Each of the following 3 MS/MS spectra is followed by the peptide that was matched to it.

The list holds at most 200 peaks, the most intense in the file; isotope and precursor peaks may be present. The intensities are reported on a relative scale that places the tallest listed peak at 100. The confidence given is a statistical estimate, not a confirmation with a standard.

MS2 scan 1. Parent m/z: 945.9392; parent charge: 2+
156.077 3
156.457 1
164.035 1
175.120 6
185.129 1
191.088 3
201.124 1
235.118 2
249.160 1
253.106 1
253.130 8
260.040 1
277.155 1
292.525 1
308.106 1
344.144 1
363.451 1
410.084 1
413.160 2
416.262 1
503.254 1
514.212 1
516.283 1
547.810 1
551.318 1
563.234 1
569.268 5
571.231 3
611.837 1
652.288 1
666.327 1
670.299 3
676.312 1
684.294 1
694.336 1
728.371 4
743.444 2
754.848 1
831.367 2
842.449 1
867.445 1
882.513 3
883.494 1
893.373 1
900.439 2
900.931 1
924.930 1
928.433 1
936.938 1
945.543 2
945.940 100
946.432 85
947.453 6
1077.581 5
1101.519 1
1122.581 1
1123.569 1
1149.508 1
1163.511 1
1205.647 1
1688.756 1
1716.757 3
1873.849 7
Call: FC(+57.02)SNC(+57.02)GAPLRPGAQAER
Posterior probability: 90%
Other contenders: none in contention
Formula: C77H123N27O25S2; Protein's organism: Streptomyces rimosus
What each peak is: y1 175.120; b2 308.106; y4 503.254; y10²⁺ 547.810; y12²⁺ 611.837; y7 728.371; y8-NH3 867.445; p-H2O²⁺ 936.938; p²⁺ 945.940; y10-NH3 1077.581; b10 1163.511; y12-NH3 1205.647; a16 1688.756; b16 1716.757

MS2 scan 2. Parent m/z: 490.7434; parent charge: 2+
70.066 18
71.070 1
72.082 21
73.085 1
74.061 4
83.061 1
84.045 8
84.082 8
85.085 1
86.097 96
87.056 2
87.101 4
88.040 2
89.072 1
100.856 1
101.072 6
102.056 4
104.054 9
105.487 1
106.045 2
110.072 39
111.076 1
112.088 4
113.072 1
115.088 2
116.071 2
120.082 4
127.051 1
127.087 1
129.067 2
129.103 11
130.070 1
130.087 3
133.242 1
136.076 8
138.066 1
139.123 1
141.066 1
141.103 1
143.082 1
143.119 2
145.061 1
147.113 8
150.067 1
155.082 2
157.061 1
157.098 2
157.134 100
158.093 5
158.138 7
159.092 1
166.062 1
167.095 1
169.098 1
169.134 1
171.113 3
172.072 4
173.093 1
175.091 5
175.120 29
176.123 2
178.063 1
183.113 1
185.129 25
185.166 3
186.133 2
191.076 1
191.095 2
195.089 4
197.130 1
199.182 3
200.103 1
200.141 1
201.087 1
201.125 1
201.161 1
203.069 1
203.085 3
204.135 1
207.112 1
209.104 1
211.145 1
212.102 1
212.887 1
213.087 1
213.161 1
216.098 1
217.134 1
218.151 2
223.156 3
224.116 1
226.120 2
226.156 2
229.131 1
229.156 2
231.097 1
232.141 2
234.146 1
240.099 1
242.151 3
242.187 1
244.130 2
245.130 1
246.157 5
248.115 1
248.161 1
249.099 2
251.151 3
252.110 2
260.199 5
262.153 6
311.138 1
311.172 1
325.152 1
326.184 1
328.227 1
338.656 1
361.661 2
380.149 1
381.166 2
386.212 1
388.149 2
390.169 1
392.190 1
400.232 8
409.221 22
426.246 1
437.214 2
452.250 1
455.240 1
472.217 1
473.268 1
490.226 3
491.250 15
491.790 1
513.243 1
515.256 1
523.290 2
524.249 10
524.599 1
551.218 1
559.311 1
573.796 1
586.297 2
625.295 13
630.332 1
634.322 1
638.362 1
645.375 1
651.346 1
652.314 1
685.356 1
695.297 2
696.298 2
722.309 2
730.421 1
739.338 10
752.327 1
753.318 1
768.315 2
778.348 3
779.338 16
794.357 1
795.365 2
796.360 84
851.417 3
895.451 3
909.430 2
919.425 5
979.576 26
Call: ALGNTDYAR
Posterior probability: 99%
Other contenders: none in contention
Formula: C41H65N13O15; Protein's organism: Streptomyces rimosus
What each peak is: immonium T 74.061; immonium L/I 86.097; immonium N 87.056; immonium L/I 13C 87.101; immonium D 88.040; immonium R-NH3 112.088; immonium Y 136.076; int LG-CO 143.119; a2 157.134; y1-NH3 158.093; a2 13C 158.138; int LG 171.113; int GN 172.072; y1 175.120; y1 13C 176.123; b2 185.129; b2 13C 186.133; int NT 216.098; y2-NH3 229.131; b3 242.151; y2 246.157; y6-NH3²⁺ 361.661; int TDY 380.149; int GNTD 388.149; y7-NH3²⁺ 390.169; y3-NH3 392.190; y3 409.221; y4 524.249; y5 625.295; y6-NH3 722.309; y6 739.338; y7-H2O 778.348; y7-NH3 779.338; y7 796.360

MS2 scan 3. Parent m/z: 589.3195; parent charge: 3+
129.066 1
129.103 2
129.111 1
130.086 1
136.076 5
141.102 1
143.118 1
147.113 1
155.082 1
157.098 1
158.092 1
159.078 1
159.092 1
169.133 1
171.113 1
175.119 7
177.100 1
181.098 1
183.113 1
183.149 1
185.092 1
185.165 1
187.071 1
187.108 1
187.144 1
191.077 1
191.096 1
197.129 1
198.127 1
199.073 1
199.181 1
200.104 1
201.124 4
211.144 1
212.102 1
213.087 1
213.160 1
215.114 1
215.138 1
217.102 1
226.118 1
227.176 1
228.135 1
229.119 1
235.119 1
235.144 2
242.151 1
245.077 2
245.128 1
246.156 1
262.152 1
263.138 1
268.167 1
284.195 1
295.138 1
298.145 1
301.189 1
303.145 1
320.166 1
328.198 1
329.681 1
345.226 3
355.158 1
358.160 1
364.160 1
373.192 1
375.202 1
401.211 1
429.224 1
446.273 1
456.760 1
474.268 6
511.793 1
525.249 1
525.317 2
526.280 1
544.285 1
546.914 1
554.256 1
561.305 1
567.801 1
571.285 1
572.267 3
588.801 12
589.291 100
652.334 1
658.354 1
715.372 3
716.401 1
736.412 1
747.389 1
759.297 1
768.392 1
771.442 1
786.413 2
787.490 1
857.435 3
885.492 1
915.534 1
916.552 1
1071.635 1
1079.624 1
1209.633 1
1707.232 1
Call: DLGGAGTPVLVAGPDGTLR
Posterior probability: 98%
Other contenders: none in contention
Formula: C76H128N22O26; Protein's organism: Streptomyces rimosus
What each peak is: y1-NH3 158.092; y1 175.119; a2 201.124; int AGP 226.118; int LGG 228.135; b2 229.119; y6²⁺ 329.681; y4 446.273; b7-H2O 554.256; y5 561.305; b7 572.267; y6 658.354; y7 715.372; b9 768.392; y8 786.413; y11-H2O 1079.624

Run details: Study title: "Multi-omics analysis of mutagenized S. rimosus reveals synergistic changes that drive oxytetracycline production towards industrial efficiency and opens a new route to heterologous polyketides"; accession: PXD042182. Taxonomy: Streptomyces rimosus subsp. rimosus. Proteins were cut into peptides with trypsin. Tandem mass spectra were obtained on Q Exactive HF. Fragment peaks have been charge-reduced to 1+ wherever their charge could be determined.